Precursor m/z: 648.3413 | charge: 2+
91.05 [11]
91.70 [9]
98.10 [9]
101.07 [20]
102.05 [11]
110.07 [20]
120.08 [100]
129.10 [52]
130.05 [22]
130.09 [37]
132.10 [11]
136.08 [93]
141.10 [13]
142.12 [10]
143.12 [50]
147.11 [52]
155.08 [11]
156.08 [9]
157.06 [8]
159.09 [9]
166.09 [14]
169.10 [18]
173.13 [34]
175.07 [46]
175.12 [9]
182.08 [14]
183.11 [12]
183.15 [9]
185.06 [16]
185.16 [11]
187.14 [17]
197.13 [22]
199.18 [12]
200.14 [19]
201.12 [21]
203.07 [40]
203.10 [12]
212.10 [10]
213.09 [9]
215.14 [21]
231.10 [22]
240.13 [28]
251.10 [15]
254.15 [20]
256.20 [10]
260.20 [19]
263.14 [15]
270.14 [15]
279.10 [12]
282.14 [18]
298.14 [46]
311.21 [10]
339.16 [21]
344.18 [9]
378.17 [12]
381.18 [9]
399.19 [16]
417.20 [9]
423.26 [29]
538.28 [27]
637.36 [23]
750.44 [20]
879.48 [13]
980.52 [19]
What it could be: {"DSLTELVDYLK": "secure"}
Modifications: none
Chemical formula: C58H94N12O21
Theoretical neutral mass: 1294.6656 Da
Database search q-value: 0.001
Matched peaks: 102.05: E immonium; 129.10: y1-18; 130.09: y1-17; 136.08: Y immonium; 147.11: y1; 175.07: a2; 185.06: b2-18; 203.07: b2; 260.20: y2; 298.14: b3-18; 344.18: LTE internal; 378.17: VDY internal; 399.19: b4-18; 417.20: b4; 423.26: y3; 538.28: y4; 637.36: y5; 750.44: y6; 879.48: y7; 980.52: y8

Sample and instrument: Digestion was done with trypsin. Fragmentation technique: HCD.